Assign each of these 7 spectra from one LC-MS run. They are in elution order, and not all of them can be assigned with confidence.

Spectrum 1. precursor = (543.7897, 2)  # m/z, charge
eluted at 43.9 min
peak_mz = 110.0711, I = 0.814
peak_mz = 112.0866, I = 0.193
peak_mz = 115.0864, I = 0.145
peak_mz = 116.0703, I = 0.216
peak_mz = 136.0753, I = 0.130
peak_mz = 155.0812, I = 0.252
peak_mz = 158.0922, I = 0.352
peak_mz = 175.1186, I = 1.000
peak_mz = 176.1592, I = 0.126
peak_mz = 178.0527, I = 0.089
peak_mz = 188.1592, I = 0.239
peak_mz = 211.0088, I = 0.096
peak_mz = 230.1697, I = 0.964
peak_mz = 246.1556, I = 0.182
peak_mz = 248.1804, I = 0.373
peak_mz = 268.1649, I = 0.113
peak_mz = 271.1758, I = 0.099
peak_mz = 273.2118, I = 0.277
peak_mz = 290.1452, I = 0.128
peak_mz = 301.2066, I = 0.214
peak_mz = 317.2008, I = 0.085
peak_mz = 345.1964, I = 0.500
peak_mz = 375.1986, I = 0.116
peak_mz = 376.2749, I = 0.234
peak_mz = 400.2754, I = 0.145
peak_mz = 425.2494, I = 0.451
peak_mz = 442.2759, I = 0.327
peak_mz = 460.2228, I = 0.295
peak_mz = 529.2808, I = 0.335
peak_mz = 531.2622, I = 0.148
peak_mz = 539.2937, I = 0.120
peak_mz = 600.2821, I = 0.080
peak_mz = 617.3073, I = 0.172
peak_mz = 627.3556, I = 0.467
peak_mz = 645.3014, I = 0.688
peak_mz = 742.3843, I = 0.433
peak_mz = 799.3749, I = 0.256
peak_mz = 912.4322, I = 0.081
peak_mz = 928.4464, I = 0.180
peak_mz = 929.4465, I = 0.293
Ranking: {"(tmt)-N(deam)DANPGIR": 0.99}
Bonds covered: 6 of 7
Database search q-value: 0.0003
Protein match: Serine/threonine-protein phosphatase 6 regulatory ankyrin repeat subunit A (ANKRD28, O15084)
Ions assigned:
peak_mz = 110.0711, I = 0.814, annotation = ?
peak_mz = 112.0866, I = 0.193, annotation = R-NH3 immonium
peak_mz = 115.0864, I = 0.145, annotation = ?
peak_mz = 116.0703, I = 0.216, annotation = ?
peak_mz = 136.0753, I = 0.130, annotation = ?
peak_mz = 155.0812, I = 0.252, annotation = int PG
peak_mz = 158.0922, I = 0.352, annotation = y1-NH3
peak_mz = 175.1186, I = 1.000, annotation = y1
peak_mz = 176.1592, I = 0.126, annotation = ?
peak_mz = 178.0527, I = 0.089, annotation = ?
peak_mz = 188.1592, I = 0.239, annotation = ?
peak_mz = 211.0088, I = 0.096, annotation = ?
peak_mz = 230.1697, I = 0.964, annotation = tag ion
peak_mz = 246.1556, I = 0.182, annotation = ?
peak_mz = 248.1804, I = 0.373, annotation = ?
peak_mz = 268.1649, I = 0.113, annotation = int PGI
peak_mz = 271.1758, I = 0.099, annotation = y2-NH3
peak_mz = 273.2118, I = 0.277, annotation = ?
peak_mz = 290.1452, I = 0.128, annotation = ?
peak_mz = 301.2066, I = 0.214, annotation = ?
peak_mz = 317.2008, I = 0.085, annotation = a1
peak_mz = 345.1964, I = 0.500, annotation = b1
peak_mz = 375.1986, I = 0.116, annotation = ?
peak_mz = 376.2749, I = 0.234, annotation = ?
peak_mz = 400.2754, I = 0.145, annotation = ?
peak_mz = 425.2494, I = 0.451, annotation = y4-NH3
peak_mz = 442.2759, I = 0.327, annotation = y4
peak_mz = 460.2228, I = 0.295, annotation = b2
peak_mz = 529.2808, I = 0.335, annotation = ?
peak_mz = 531.2622, I = 0.148, annotation = b3
peak_mz = 539.2937, I = 0.120, annotation = y5-NH3
peak_mz = 600.2821, I = 0.080, annotation = ?
peak_mz = 617.3073, I = 0.172, annotation = a4
peak_mz = 627.3556, I = 0.467, annotation = y6
peak_mz = 645.3014, I = 0.688, annotation = b4
peak_mz = 742.3843, I = 0.433, annotation = y7
peak_mz = 799.3749, I = 0.256, annotation = b6
peak_mz = 912.4322, I = 0.081, annotation = ?
peak_mz = 928.4464, I = 0.180, annotation = ?
peak_mz = 929.4465, I = 0.293, annotation = ?

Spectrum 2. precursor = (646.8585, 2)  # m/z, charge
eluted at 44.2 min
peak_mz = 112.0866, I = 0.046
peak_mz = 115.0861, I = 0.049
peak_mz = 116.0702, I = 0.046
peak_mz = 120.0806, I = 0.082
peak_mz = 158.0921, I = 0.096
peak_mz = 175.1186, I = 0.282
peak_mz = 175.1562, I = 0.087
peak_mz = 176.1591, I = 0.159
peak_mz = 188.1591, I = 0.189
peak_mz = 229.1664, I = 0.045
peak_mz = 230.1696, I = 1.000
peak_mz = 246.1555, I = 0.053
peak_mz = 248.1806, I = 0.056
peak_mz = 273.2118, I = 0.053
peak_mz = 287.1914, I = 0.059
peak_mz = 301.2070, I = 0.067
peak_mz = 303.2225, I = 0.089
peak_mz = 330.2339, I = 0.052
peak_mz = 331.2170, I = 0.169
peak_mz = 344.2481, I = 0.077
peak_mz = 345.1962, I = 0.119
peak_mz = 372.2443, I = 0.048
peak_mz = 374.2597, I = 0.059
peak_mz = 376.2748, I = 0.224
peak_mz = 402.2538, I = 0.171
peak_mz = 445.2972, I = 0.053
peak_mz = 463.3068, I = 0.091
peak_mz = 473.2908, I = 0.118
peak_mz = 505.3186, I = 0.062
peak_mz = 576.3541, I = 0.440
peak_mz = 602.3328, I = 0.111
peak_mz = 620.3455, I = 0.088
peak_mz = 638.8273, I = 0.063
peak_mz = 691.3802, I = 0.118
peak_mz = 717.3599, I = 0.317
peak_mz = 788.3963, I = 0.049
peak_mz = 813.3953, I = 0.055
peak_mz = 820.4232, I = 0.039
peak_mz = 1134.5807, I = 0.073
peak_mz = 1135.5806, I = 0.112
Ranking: {"(tmt)-TAAEN(deam)AEK(tmt)": 0.99}
Bonds covered: 7 of 7
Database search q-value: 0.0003
Protein match: Leucine-rich repeat flightless-interacting protein 2 (LRRFIP2, Q9Y608)
Ions assigned:
peak_mz = 112.0866, I = 0.046, annotation = ?
peak_mz = 115.0861, I = 0.049, annotation = ?
peak_mz = 116.0702, I = 0.046, annotation = ?
peak_mz = 120.0806, I = 0.082, annotation = ?
peak_mz = 158.0921, I = 0.096, annotation = ?
peak_mz = 175.1186, I = 0.282, annotation = ?
peak_mz = 175.1562, I = 0.087, annotation = ?
peak_mz = 176.1591, I = 0.159, annotation = ?
peak_mz = 188.1591, I = 0.189, annotation = ?
peak_mz = 229.1664, I = 0.045, annotation = ?
peak_mz = 230.1696, I = 1.000, annotation = tag ion
peak_mz = 246.1555, I = 0.053, annotation = ?
peak_mz = 248.1806, I = 0.056, annotation = ?
peak_mz = 273.2118, I = 0.053, annotation = ?
peak_mz = 287.1914, I = 0.059, annotation = ?
peak_mz = 301.2070, I = 0.067, annotation = ?
peak_mz = 303.2225, I = 0.089, annotation = a1
peak_mz = 330.2339, I = 0.052, annotation = ?
peak_mz = 331.2170, I = 0.169, annotation = b1
peak_mz = 344.2481, I = 0.077, annotation = ?
peak_mz = 345.1962, I = 0.119, annotation = ?
peak_mz = 372.2443, I = 0.048, annotation = ?
peak_mz = 374.2597, I = 0.059, annotation = a2
peak_mz = 376.2748, I = 0.224, annotation = y1
peak_mz = 402.2538, I = 0.171, annotation = b2
peak_mz = 445.2972, I = 0.053, annotation = a3
peak_mz = 463.3068, I = 0.091, annotation = ?
peak_mz = 473.2908, I = 0.118, annotation = b3
peak_mz = 505.3186, I = 0.062, annotation = y2
peak_mz = 576.3541, I = 0.440, annotation = y3
peak_mz = 602.3328, I = 0.111, annotation = b4
peak_mz = 620.3455, I = 0.088, annotation = ?
peak_mz = 638.8273, I = 0.063, annotation = ?
peak_mz = 691.3802, I = 0.118, annotation = y4
peak_mz = 717.3599, I = 0.317, annotation = b5
peak_mz = 788.3963, I = 0.049, annotation = b6
peak_mz = 813.3953, I = 0.055, annotation = ?
peak_mz = 820.4232, I = 0.039, annotation = y5
peak_mz = 1134.5807, I = 0.073, annotation = ?
peak_mz = 1135.5806, I = 0.112, annotation = ?

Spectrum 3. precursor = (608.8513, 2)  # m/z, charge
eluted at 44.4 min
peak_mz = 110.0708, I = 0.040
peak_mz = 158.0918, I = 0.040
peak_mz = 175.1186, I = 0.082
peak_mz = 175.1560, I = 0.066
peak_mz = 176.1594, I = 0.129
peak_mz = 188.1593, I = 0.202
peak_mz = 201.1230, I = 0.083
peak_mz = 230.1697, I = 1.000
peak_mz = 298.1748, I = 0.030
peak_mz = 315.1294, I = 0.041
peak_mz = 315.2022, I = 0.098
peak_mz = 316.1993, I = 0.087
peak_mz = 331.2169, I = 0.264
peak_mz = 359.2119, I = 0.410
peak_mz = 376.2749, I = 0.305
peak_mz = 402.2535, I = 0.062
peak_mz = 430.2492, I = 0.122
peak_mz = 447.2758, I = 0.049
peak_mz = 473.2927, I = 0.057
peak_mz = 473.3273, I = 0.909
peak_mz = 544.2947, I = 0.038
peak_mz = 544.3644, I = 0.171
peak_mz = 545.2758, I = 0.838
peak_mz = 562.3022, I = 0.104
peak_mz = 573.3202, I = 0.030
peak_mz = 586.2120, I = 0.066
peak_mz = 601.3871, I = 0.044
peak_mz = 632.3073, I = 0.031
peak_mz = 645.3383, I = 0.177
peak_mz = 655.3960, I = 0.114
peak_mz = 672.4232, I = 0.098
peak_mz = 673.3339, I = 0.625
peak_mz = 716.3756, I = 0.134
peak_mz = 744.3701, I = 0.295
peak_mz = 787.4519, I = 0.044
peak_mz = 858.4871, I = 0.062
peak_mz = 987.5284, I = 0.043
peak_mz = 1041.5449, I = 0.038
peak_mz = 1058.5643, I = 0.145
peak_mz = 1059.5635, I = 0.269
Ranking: {"(tmt)-EAN(deam)QAPK(tmt)": 0.99}
Bonds covered: 6 of 6
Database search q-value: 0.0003
Protein match: Leucine-rich repeat-containing protein 59 (LRRC59, Q96AG4)
Ions assigned:
peak_mz = 110.0708, I = 0.040, annotation = ?
peak_mz = 158.0918, I = 0.040, annotation = ?
peak_mz = 175.1186, I = 0.082, annotation = ?
peak_mz = 175.1560, I = 0.066, annotation = ?
peak_mz = 176.1594, I = 0.129, annotation = ?
peak_mz = 188.1593, I = 0.202, annotation = ?
peak_mz = 201.1230, I = 0.083, annotation = ?
peak_mz = 230.1697, I = 1.000, annotation = tag ion
peak_mz = 298.1748, I = 0.030, annotation = ?
peak_mz = 315.1294, I = 0.041, annotation = int AN(deam)Q
peak_mz = 315.2022, I = 0.098, annotation = ?
peak_mz = 316.1993, I = 0.087, annotation = ?
peak_mz = 331.2169, I = 0.264, annotation = a1
peak_mz = 359.2119, I = 0.410, annotation = b1
peak_mz = 376.2749, I = 0.305, annotation = y1
peak_mz = 402.2535, I = 0.062, annotation = a2
peak_mz = 430.2492, I = 0.122, annotation = b2
peak_mz = 447.2758, I = 0.049, annotation = ?
peak_mz = 473.2927, I = 0.057, annotation = ?
peak_mz = 473.3273, I = 0.909, annotation = y2
peak_mz = 544.2947, I = 0.038, annotation = ?
peak_mz = 544.3644, I = 0.171, annotation = y3
peak_mz = 545.2758, I = 0.838, annotation = b3
peak_mz = 562.3022, I = 0.104, annotation = ?
peak_mz = 573.3202, I = 0.030, annotation = ?
peak_mz = 586.2120, I = 0.066, annotation = ?
peak_mz = 601.3871, I = 0.044, annotation = ?
peak_mz = 632.3073, I = 0.031, annotation = ?
peak_mz = 645.3383, I = 0.177, annotation = a4
peak_mz = 655.3960, I = 0.114, annotation = y4-NH3
peak_mz = 672.4232, I = 0.098, annotation = y4
peak_mz = 673.3339, I = 0.625, annotation = b4
peak_mz = 716.3756, I = 0.134, annotation = a5
peak_mz = 744.3701, I = 0.295, annotation = b5
peak_mz = 787.4519, I = 0.044, annotation = y5
peak_mz = 858.4871, I = 0.062, annotation = y6
peak_mz = 987.5284, I = 0.043, annotation = ?
peak_mz = 1041.5449, I = 0.038, annotation = ?
peak_mz = 1058.5643, I = 0.145, annotation = ?
peak_mz = 1059.5635, I = 0.269, annotation = ?

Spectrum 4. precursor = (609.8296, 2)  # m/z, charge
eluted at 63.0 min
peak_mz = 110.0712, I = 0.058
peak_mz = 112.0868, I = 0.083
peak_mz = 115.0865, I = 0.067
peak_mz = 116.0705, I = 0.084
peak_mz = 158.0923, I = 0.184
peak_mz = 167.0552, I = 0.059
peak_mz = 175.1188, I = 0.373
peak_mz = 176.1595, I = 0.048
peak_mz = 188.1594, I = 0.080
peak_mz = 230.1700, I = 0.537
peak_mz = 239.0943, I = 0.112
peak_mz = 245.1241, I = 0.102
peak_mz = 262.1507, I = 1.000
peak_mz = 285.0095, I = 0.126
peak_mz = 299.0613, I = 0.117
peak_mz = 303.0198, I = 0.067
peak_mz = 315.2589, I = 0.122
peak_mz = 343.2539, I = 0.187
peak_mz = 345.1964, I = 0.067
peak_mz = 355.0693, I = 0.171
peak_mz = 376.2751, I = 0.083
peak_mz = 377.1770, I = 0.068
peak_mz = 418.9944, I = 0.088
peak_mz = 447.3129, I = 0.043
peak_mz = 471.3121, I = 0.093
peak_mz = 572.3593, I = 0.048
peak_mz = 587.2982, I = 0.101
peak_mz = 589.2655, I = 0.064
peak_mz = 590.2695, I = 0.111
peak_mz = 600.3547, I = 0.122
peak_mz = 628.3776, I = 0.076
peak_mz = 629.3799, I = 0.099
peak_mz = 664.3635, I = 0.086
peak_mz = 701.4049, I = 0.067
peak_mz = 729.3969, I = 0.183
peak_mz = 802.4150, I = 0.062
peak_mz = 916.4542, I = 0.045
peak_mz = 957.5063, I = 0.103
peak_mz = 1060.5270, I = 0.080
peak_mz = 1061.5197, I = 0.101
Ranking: {"(tmt)-IQEELN(deam)SR": 0.99}
Bonds covered: 7 of 7
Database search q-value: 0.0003
Protein match: Microtubule-actin cross-linking factor 1, isoforms 1/2/3/4/5 (MACF1, Q9UPN3)
Ions assigned:
peak_mz = 110.0712, I = 0.058, annotation = ?
peak_mz = 112.0868, I = 0.083, annotation = R-NH3 immonium
peak_mz = 115.0865, I = 0.067, annotation = ?
peak_mz = 116.0705, I = 0.084, annotation = ?
peak_mz = 158.0923, I = 0.184, annotation = y1-NH3
peak_mz = 167.0552, I = 0.059, annotation = ?
peak_mz = 175.1188, I = 0.373, annotation = y1
peak_mz = 176.1595, I = 0.048, annotation = ?
peak_mz = 188.1594, I = 0.080, annotation = ?
peak_mz = 230.1700, I = 0.537, annotation = tag ion
peak_mz = 239.0943, I = 0.112, annotation = ?
peak_mz = 245.1241, I = 0.102, annotation = y2-NH3
peak_mz = 262.1507, I = 1.000, annotation = y2
peak_mz = 285.0095, I = 0.126, annotation = ?
peak_mz = 299.0613, I = 0.117, annotation = ?
peak_mz = 303.0198, I = 0.067, annotation = ?
peak_mz = 315.2589, I = 0.122, annotation = a1
peak_mz = 343.2539, I = 0.187, annotation = b1
peak_mz = 345.1964, I = 0.067, annotation = ?
peak_mz = 355.0693, I = 0.171, annotation = ?
peak_mz = 376.2751, I = 0.083, annotation = ?
peak_mz = 377.1770, I = 0.068, annotation = y3
peak_mz = 418.9944, I = 0.088, annotation = ?
peak_mz = 447.3129, I = 0.043, annotation = ?
peak_mz = 471.3121, I = 0.093, annotation = b2
peak_mz = 572.3593, I = 0.048, annotation = a3
peak_mz = 587.2982, I = 0.101, annotation = ?
peak_mz = 589.2655, I = 0.064, annotation = ?
peak_mz = 590.2695, I = 0.111, annotation = ?
peak_mz = 600.3547, I = 0.122, annotation = b3
peak_mz = 628.3776, I = 0.076, annotation = ?
peak_mz = 629.3799, I = 0.099, annotation = ?
peak_mz = 664.3635, I = 0.086, annotation = ?
peak_mz = 701.4049, I = 0.067, annotation = a4
peak_mz = 729.3969, I = 0.183, annotation = b4
peak_mz = 802.4150, I = 0.062, annotation = ?
peak_mz = 916.4542, I = 0.045, annotation = ?
peak_mz = 957.5063, I = 0.103, annotation = b6
peak_mz = 1060.5270, I = 0.080, annotation = ?
peak_mz = 1061.5197, I = 0.101, annotation = ?

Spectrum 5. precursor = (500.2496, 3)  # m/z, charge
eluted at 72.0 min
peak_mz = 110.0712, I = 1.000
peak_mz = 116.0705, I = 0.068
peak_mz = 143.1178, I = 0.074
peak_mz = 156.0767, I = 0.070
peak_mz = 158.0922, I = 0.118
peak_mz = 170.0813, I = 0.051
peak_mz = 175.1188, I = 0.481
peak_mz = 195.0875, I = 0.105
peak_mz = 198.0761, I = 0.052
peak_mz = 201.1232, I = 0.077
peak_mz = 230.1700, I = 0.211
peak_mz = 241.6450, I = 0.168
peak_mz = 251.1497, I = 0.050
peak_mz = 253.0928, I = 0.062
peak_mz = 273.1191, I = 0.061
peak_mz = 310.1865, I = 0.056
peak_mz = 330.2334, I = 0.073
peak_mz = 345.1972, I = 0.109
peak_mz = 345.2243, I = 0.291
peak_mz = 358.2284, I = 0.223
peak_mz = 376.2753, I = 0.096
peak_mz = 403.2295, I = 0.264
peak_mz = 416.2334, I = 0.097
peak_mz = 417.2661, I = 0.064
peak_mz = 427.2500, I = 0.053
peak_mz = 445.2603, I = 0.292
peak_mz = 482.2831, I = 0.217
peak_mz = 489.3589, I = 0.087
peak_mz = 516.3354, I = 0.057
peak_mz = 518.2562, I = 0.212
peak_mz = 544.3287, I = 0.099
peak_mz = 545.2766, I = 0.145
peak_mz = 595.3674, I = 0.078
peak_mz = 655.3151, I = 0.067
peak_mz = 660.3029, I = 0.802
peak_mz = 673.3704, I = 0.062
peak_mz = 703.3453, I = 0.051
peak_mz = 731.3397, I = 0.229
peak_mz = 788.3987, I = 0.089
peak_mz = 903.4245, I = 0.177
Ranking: {"(tmt)-DAEDALHN(deam)LDR": 0.99}
Bonds covered: 9 of 10
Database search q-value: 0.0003
Protein match: Serine/arginine-rich splicing factor 10 (SRSF10, O75494)
Ions assigned:
peak_mz = 110.0712, I = 1.000, annotation = H immonium
peak_mz = 116.0705, I = 0.068, annotation = ?
peak_mz = 143.1178, I = 0.074, annotation = ?
peak_mz = 156.0767, I = 0.070, annotation = ?
peak_mz = 158.0922, I = 0.118, annotation = y1-NH3
peak_mz = 170.0813, I = 0.051, annotation = ?
peak_mz = 175.1188, I = 0.481, annotation = y1
peak_mz = 195.0875, I = 0.105, annotation = ?
peak_mz = 198.0761, I = 0.052, annotation = ?
peak_mz = 201.1232, I = 0.077, annotation = ?
peak_mz = 230.1700, I = 0.211, annotation = tag ion
peak_mz = 241.6450, I = 0.168, annotation = ?
peak_mz = 251.1497, I = 0.050, annotation = int LH
peak_mz = 253.0928, I = 0.062, annotation = int HN(deam)
peak_mz = 273.1191, I = 0.061, annotation = y2-NH3
peak_mz = 310.1865, I = 0.056, annotation = ?
peak_mz = 330.2334, I = 0.073, annotation = ?
peak_mz = 345.1972, I = 0.109, annotation = b1
peak_mz = 345.2243, I = 0.291, annotation = ?
peak_mz = 358.2284, I = 0.223, annotation = ?
peak_mz = 376.2753, I = 0.096, annotation = ?
peak_mz = 403.2295, I = 0.264, annotation = y3
peak_mz = 416.2334, I = 0.097, annotation = b2
peak_mz = 417.2661, I = 0.064, annotation = ?
peak_mz = 427.2500, I = 0.053, annotation = ?
peak_mz = 445.2603, I = 0.292, annotation = ?
peak_mz = 482.2831, I = 0.217, annotation = ?
peak_mz = 489.3589, I = 0.087, annotation = ?
peak_mz = 516.3354, I = 0.057, annotation = ?
peak_mz = 518.2562, I = 0.212, annotation = y4
peak_mz = 544.3287, I = 0.099, annotation = ?
peak_mz = 545.2766, I = 0.145, annotation = b3
peak_mz = 595.3674, I = 0.078, annotation = ?
peak_mz = 655.3151, I = 0.067, annotation = y5
peak_mz = 660.3029, I = 0.802, annotation = b4
peak_mz = 673.3704, I = 0.062, annotation = ?
peak_mz = 703.3453, I = 0.051, annotation = a5
peak_mz = 731.3397, I = 0.229, annotation = b5
peak_mz = 788.3987, I = 0.089, annotation = ?
peak_mz = 903.4245, I = 0.177, annotation = ?

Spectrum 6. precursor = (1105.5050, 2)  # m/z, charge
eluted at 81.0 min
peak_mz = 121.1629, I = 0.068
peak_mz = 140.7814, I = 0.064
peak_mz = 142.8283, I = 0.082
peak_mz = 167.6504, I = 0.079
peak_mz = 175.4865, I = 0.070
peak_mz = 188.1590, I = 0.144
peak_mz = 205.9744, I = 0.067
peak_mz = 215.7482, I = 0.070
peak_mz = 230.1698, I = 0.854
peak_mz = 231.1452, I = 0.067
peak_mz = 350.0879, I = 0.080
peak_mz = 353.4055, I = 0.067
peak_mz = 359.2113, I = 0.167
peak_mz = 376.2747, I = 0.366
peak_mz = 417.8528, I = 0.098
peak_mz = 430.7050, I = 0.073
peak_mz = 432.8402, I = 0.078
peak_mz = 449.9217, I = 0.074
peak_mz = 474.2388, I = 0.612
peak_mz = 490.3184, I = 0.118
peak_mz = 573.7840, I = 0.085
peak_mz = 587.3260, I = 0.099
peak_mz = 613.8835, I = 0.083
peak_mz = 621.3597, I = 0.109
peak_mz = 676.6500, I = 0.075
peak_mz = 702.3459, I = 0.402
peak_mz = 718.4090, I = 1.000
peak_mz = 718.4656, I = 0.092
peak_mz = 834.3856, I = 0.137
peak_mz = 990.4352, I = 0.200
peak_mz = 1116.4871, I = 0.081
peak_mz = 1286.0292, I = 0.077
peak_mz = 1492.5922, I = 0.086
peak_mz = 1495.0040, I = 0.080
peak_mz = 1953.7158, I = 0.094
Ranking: {"(tmt)-EDLN(deam)C(cam)QEEEDPMNK(tmt)": 0.98}
Bonds covered: 9 of 13
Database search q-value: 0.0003
Protein match: Eukaryotic translation initiation factor 3 subunit G (EIF3G, O75821)
Ions assigned:
peak_mz = 121.1629, I = 0.068, annotation = ?
peak_mz = 140.7814, I = 0.064, annotation = ?
peak_mz = 142.8283, I = 0.082, annotation = ?
peak_mz = 167.6504, I = 0.079, annotation = ?
peak_mz = 175.4865, I = 0.070, annotation = ?
peak_mz = 188.1590, I = 0.144, annotation = ?
peak_mz = 205.9744, I = 0.067, annotation = ?
peak_mz = 215.7482, I = 0.070, annotation = ?
peak_mz = 230.1698, I = 0.854, annotation = tag ion
peak_mz = 231.1452, I = 0.067, annotation = ?
peak_mz = 350.0879, I = 0.080, annotation = ?
peak_mz = 353.4055, I = 0.067, annotation = ?
peak_mz = 359.2113, I = 0.167, annotation = b1
peak_mz = 376.2747, I = 0.366, annotation = y1
peak_mz = 417.8528, I = 0.098, annotation = ?
peak_mz = 430.7050, I = 0.073, annotation = ?
peak_mz = 432.8402, I = 0.078, annotation = ?
peak_mz = 449.9217, I = 0.074, annotation = ?
peak_mz = 474.2388, I = 0.612, annotation = b2
peak_mz = 490.3184, I = 0.118, annotation = y2
peak_mz = 573.7840, I = 0.085, annotation = ?
peak_mz = 587.3260, I = 0.099, annotation = b3
peak_mz = 613.8835, I = 0.083, annotation = ?
peak_mz = 621.3597, I = 0.109, annotation = y3
peak_mz = 676.6500, I = 0.075, annotation = ?
peak_mz = 702.3459, I = 0.402, annotation = b4
peak_mz = 718.4090, I = 1.000, annotation = y4
peak_mz = 718.4656, I = 0.092, annotation = ?
peak_mz = 834.3856, I = 0.137, annotation = ?
peak_mz = 990.4352, I = 0.200, annotation = b6
peak_mz = 1116.4871, I = 0.081, annotation = ?
peak_mz = 1286.0292, I = 0.077, annotation = ?
peak_mz = 1492.5922, I = 0.086, annotation = b10
peak_mz = 1495.0040, I = 0.080, annotation = ?
peak_mz = 1953.7158, I = 0.094, annotation = ?

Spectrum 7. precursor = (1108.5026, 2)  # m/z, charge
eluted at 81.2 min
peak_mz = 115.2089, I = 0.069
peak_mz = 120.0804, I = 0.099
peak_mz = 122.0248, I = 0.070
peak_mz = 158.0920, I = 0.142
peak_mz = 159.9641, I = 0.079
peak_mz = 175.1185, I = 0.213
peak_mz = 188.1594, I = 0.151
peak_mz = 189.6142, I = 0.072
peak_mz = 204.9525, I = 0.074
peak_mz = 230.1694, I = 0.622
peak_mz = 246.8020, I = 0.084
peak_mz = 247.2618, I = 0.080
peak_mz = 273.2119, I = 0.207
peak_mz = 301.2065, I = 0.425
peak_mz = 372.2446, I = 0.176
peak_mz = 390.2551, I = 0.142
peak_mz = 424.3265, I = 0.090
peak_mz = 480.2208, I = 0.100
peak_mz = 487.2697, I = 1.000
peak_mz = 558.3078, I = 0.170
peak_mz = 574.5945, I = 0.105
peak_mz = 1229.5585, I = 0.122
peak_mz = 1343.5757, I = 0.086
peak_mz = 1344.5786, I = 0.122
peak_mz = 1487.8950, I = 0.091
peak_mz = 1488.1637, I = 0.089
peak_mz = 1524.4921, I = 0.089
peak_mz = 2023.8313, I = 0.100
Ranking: {"(tmt)-AAN(deam)AAENDFSVSQ(deam)AEMSSR": 0.80, "(tmt)-AAN(deam)AAEN(deam)DFSVSQAEMSSR": 0.05}
Protein match: ATP-binding cassette sub-family F member 1 (ABCF1, Q8NE71)
Ions assigned under the best match:
peak_mz = 115.2089, I = 0.069, annotation = ?
peak_mz = 120.0804, I = 0.099, annotation = F immonium
peak_mz = 122.0248, I = 0.070, annotation = ?
peak_mz = 158.0920, I = 0.142, annotation = y1-NH3
peak_mz = 159.9641, I = 0.079, annotation = ?
peak_mz = 175.1185, I = 0.213, annotation = y1
peak_mz = 188.1594, I = 0.151, annotation = ?
peak_mz = 189.6142, I = 0.072, annotation = ?
peak_mz = 204.9525, I = 0.074, annotation = ?
peak_mz = 230.1694, I = 0.622, annotation = tag ion
peak_mz = 246.8020, I = 0.084, annotation = ?
peak_mz = 247.2618, I = 0.080, annotation = ?
peak_mz = 273.2119, I = 0.207, annotation = a1
peak_mz = 301.2065, I = 0.425, annotation = b1
peak_mz = 372.2446, I = 0.176, annotation = b2
peak_mz = 390.2551, I = 0.142, annotation = ?
peak_mz = 424.3265, I = 0.090, annotation = ?
peak_mz = 480.2208, I = 0.100, annotation = y4
peak_mz = 487.2697, I = 1.000, annotation = b3
peak_mz = 558.3078, I = 0.170, annotation = b4
peak_mz = 574.5945, I = 0.105, annotation = ?
peak_mz = 1229.5585, I = 0.122, annotation = y11
peak_mz = 1343.5757, I = 0.086, annotation = ?
peak_mz = 1344.5786, I = 0.122, annotation = y12
peak_mz = 1487.8950, I = 0.091, annotation = ?
peak_mz = 1488.1637, I = 0.089, annotation = ?
peak_mz = 1524.4921, I = 0.089, annotation = ?
peak_mz = 2023.8313, I = 0.100, annotation = ?

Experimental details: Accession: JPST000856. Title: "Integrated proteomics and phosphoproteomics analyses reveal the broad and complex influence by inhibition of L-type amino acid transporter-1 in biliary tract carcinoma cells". The sample was prepared from Homo sapiens. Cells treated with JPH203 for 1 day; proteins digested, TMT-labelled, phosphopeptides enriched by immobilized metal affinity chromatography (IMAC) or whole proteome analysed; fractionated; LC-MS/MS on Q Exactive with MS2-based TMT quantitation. The sample: strain: KKU-213; material: biliary tract cancer cells; extract: whole proteome. The digestion used trypsin. The instrument in this experiment was Q Exactive.